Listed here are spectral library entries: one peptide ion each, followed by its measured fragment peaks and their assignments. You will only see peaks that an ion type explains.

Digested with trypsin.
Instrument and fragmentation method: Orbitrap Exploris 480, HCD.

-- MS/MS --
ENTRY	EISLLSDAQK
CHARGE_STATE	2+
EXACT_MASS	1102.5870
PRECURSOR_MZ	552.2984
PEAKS
101.071 -> 418 Imm-Q
102.055 -> 213 a(1)
129.102 -> 602 y(1)-H2O
130.086 -> 249 y(1)-NH3
147.113 -> 635 y(1)
215.139 -> 999 a(2)
330.165 -> 212 b(3)
443.251 -> 230 b(4)
548.272 -> 248 y(5)
661.358 -> 433 y(6)
861.466 -> 452 y(8)
Confidence: secure